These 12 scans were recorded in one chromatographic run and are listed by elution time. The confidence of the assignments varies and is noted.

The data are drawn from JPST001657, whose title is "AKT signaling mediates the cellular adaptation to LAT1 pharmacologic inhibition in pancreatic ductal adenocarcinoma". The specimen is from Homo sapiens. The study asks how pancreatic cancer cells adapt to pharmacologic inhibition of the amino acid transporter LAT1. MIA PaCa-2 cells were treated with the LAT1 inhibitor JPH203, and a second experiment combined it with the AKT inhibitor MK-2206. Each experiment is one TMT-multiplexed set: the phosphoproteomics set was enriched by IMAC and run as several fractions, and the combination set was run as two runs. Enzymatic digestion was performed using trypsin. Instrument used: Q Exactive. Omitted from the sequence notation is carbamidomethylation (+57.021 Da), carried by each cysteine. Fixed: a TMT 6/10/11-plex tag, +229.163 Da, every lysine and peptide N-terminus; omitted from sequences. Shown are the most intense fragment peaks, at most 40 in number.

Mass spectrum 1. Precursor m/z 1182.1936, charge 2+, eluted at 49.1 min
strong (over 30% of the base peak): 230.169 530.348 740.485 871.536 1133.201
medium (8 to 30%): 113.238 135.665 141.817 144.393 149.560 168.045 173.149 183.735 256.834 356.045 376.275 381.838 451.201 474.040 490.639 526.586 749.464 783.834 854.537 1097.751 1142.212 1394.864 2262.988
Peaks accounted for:
  230.169 tag ion
  376.275 y1+
  530.348 y3+
  740.485 y5+
  871.536 b4-H3PO4+
  1097.751 y6+
  1133.201 parent-H3PO4++
  1394.864 y9+
First choice: TNKS[+79.9663]PEAKPLPGK (probable, 85%)
Calculated monoisotopic mass: 2362.3797 Da
Matched intensity: 61%

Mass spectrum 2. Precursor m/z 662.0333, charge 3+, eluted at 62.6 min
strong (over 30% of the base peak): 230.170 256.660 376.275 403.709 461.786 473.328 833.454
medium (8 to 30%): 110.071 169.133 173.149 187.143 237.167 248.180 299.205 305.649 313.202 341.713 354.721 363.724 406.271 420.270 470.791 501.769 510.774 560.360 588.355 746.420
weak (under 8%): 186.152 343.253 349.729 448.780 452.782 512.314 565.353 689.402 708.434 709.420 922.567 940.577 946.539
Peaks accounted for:
  230.170 tag ion
  237.167 y2++
  256.660 b3-H3PO4++
  305.649 b3++
  313.202 b4-H3PO4++
  363.724 b5-H3PO4++
  376.275 y1+
  403.709 b5-H2O++
  420.270 b6-H3PO4++
  470.791 b7-H3PO4++
  473.328 y2+
  510.774 b7-H2O++
  512.314 b3-H3PO4+
  560.360 y3+
  689.402 y4+
  746.420 y5+
  833.454 y6+
  940.577 b7-H3PO4+
  946.539 y7+
First choice: RGS[+79.9663]LTLTISGESPK (secure, 99%)
Calculated monoisotopic mass: 1983.0808 Da
Matched intensity: 66%

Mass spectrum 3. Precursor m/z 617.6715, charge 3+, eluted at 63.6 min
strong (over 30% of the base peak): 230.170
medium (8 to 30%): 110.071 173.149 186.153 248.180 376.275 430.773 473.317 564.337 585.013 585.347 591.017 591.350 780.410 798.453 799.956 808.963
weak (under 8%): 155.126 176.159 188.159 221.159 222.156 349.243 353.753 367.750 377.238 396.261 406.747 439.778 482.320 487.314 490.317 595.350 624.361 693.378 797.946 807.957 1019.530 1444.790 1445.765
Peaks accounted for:
  230.170 tag ion
  349.243 a1+
  367.750 b2++
  376.275 y1+
  377.238 b1+
  396.261 b3++
  430.773 b4-H3PO4++
  487.314 b5-H3PO4++
  564.337 y3+
  585.013 parent-H3PO4+++
  585.347 parent-H3PO4+++ isotope
  595.350 b7-H3PO4++
  693.378 y4+
  780.410 y5+
  1019.530 y8-H3PO4+
First choice: FKGS[+79.9663]LSEGMK (secure, 99%)
Calculated monoisotopic mass: 1849.9982 Da
Matched intensity: 53%

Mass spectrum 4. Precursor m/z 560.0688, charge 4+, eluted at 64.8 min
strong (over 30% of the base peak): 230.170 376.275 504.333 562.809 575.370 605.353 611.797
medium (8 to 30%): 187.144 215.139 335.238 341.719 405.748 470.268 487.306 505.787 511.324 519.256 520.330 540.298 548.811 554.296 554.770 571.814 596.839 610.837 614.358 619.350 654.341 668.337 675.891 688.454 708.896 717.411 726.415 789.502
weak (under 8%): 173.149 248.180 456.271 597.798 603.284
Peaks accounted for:
  187.144 internal-LT-CO
  215.139 internal-LT
  230.170 tag ion
  341.719 b4-H3PO4++
  376.275 y1+
  405.748 b5-H3PO4++
  470.268 b6-H3PO4++
  487.306 y2-NH3+
  504.333 y2+
  505.787 b7-H3PO4++
  519.256 b6++
  554.770 b7++
  562.809 b8-H3PO4++
  575.370 y3+
  603.284 b8-NH3++
  611.797 b8++
  619.350 b9-H3PO4++
  668.337 b9++
  675.891 b10-H3PO4++
  688.454 y4+
  726.415 b11-H3PO4++
  789.502 y5+
First choice: RRAS[+79.9663]QEANLLTLAQK (secure, 99%)
Calculated monoisotopic mass: 2236.2459 Da
Matched intensity: 71%

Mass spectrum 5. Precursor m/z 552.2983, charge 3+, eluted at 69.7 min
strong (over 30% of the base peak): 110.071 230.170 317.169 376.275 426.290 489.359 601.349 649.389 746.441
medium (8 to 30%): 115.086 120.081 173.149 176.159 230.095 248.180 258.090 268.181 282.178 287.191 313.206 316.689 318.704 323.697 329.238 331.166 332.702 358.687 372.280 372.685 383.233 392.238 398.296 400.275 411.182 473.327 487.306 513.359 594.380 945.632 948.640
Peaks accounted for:
  110.071 immonium H
  120.081 immonium F
  230.095 internal-PC-CO
  230.170 tag ion
  258.090 internal-PC
  282.178 b3-H3PO4++
  316.689 y3-NH3++
  331.166 b3++
  332.702 b4-H3PO4++
  372.685 b4-H2O++
  376.275 y1+
  411.182 b1+
  426.290 b2-H3PO4+
  489.359 y2+
  649.389 y3+
  746.441 y4+
First choice: T[+79.9663]IHTFPCLK (secure, 99%)
Calculated monoisotopic mass: 1653.8719 Da
Matched intensity: 58%
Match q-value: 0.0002

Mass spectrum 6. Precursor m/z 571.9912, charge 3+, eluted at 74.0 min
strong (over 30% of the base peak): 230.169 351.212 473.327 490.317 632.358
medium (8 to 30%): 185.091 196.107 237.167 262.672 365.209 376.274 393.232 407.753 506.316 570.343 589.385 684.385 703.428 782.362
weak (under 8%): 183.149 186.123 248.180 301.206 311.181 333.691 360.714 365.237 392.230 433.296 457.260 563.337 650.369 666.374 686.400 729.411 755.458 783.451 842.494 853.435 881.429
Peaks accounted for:
  230.169 tag ion
  237.167 y2++
  365.237 a1+
  376.274 y1+
  393.232 b1+
  473.327 y2+
  506.316 b2+
  563.337 b3+
  632.358 b4-H3PO4+
  729.411 b5-H3PO4+
  842.494 b6-H3PO4+
First choice: YLGS[+79.9663]PITTVPK (uncertain, 55%); YLGSPIT[+79.9663]TVPK (outside chance, 30%); YLGSPITT[+79.9663]VPK (outside chance, 15%)
Positional isomers that this scan does not fully resolve.

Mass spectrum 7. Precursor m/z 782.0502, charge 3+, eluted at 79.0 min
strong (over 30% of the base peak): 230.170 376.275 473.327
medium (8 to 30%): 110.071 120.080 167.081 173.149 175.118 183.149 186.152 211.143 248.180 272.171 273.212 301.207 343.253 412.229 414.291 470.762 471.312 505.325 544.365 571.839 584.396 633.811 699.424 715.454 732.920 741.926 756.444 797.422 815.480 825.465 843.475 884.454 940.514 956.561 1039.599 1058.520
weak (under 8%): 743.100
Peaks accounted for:
  175.118 y1+
  230.170 tag ion
  272.171 y2+
  343.253 b1+
  412.229 y4-H3PO4+
  471.312 b2+
  584.396 b3+
  699.424 b4+
  756.444 b5+
  797.422 y8-H3PO4+
  815.480 a6+
  825.465 b6-H2O+
  843.475 b6+
  884.454 y9-H3PO4+
  956.561 b7+
  1039.599 b8-H2O+
  1058.520 y11-H3PO4+
First choice: LQLDGSLTMSSSGSLQAS[+79.9663]PR (probable, 95%)
Calculated monoisotopic mass: 2343.1344 Da
Matched intensity: 46%

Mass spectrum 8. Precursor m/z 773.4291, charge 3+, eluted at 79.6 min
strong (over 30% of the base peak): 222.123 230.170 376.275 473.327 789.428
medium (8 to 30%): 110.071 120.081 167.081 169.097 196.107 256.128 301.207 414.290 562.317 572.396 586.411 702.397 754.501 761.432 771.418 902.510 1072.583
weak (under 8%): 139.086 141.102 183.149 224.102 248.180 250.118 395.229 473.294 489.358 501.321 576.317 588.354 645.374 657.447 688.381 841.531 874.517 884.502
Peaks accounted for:
  141.102 internal-PA-CO
  169.097 internal-PA
  230.170 tag ion
  256.128 internal-SPA
  301.207 b1+
  376.275 y1+
  395.229 internal-PPLS
  414.290 b2+
  473.327 y2+
  501.321 b3+
  586.411 y3+
  588.354 b4+
  645.374 b5+
  657.447 y4+
  702.397 b6+
  754.501 y5+
  761.432 a7+
  771.418 b7-H2O+
  789.428 b7+
  841.531 y6+
  874.517 a8+
  884.502 b8-H2O+
  902.510 b8+
  1072.583 b10-H3PO4+
First choice: ALSSGGSITS[+79.9663]PPLSPALPK (probable, 85%); ALSSGGSIT[+79.9663]SPPLSPALPK (outside chance, 10%)
Positional isomers that this scan does not fully resolve.
Calculated monoisotopic mass: 2317.2700 Da
Matched intensity: 72%

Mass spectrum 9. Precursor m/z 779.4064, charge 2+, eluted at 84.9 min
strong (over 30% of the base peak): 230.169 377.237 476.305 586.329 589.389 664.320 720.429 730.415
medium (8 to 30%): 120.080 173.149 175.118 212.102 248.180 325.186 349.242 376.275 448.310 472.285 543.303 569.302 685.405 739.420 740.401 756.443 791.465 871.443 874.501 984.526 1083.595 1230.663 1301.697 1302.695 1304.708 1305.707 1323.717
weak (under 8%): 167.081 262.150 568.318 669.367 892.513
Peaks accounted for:
  120.080 immonium F
  175.118 y1+
  212.102 internal-PN
  230.169 tag ion
  262.150 y2+
  325.186 internal-PNL
  349.242 a1+
  377.237 b1+
  448.310 a2+
  476.305 b2+
  568.318 y5-H2O+
  569.302 y5-NH3+
  586.329 y5+
  589.389 b3+
  669.367 y6-H3PO4+
  720.429 b4+
  730.415 parent-H3PO4++
  740.401 y7-H3PO4+
  791.465 b5+
  871.443 y8-H3PO4+
  874.501 b6-H3PO4+
  984.526 y9-H3PO4+
  1083.595 y10-H3PO4+
First choice: FVLMAT[+79.9663]PNLSR (secure, 99%)
Calculated monoisotopic mass: 1556.7989 Da
Matched intensity: 74%
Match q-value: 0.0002

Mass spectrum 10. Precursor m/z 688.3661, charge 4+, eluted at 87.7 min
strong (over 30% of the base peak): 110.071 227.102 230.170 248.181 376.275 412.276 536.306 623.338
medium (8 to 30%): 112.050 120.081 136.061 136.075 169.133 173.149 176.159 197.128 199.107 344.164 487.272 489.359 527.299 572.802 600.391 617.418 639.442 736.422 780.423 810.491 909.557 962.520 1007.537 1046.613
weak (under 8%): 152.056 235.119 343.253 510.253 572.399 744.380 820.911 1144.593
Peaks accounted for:
  110.071 immonium H
  169.133 internal-PV-CO
  197.128 internal-PV
  199.107 internal-PT
  227.102 internal-PE
  230.170 tag ion
  235.119 internal-HP
  343.253 b1+
  344.164 internal-PVM[+15.9949]
  376.275 y1+
  412.276 b2-H3PO4+
  510.253 b2+
  536.306 y2+
  572.802 b8++
  623.338 y3+
  736.422 y4+
  744.380 b11++
  810.491 b6-H3PO4+
  909.557 b7-H3PO4+
  962.520 y6+
  1007.537 b7+
  1046.613 b8-H3PO4+
  1144.593 b8+
First choice: LS[+79.9663]PTSLVHPVM[+15.9949]STLPELSCK (probable, 90%)
Calculated monoisotopic mass: 2749.4201 Da
Matched intensity: 75%
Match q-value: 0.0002

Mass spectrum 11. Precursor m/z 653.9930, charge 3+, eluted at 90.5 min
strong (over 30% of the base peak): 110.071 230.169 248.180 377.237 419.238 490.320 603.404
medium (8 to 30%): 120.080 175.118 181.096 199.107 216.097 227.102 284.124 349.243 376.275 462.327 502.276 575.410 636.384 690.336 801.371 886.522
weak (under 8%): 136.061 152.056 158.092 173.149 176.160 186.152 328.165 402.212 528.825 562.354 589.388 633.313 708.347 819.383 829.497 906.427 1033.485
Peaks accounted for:
  120.080 immonium F
  158.092 y1-NH3+
  175.118 y1+
  199.107 internal-PE-CO
  216.097 internal-SQ
  227.102 internal-PE
  230.169 tag ion
  284.124 internal-PEG
  349.243 a1+
  377.237 b1+
  402.212 y3-NH3+
  419.238 y3+
  462.327 a2+
  490.320 b2+
  502.276 y4-H3PO4+
  575.410 a3+
  603.404 b3+
  633.313 y5-H3PO4+
  690.336 y6-H3PO4+
  829.497 b5+
  886.522 b6+
  1033.485 y10-H3PO4+
First choice: FILPEGASQGMT[+79.9663]PFR (probable, 90%); FILPEGAS[+79.9663]QGMTPFR (outside chance, 10%)
Positional isomers that this scan does not fully resolve.
Calculated monoisotopic mass: 1958.9528 Da
Matched intensity: 75%

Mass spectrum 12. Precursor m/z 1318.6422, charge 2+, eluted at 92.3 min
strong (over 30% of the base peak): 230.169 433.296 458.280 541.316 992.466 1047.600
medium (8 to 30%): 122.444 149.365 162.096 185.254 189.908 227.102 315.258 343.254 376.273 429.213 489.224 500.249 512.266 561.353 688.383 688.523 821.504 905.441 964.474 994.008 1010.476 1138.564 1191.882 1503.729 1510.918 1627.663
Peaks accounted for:
  227.102 internal-PE
  230.169 tag ion
  315.258 a1+
  343.254 b1+
  376.273 y1+
  429.213 internal-PPYA
  433.296 y2+
  458.280 b2+
  500.249 internal-PPYAA
  541.316 b3-H3PO4+
  561.353 y3+
  688.383 b4-H3PO4+
  821.504 y5+
  905.441 b6-H3PO4+
  992.466 b7-H3PO4+
  1047.600 y7+
First choice: LDT[+79.9663]FCGSPPYAAPELFQGK (probable, 95%)
Calculated monoisotopic mass: 2635.2799 Da
Matched intensity: 71%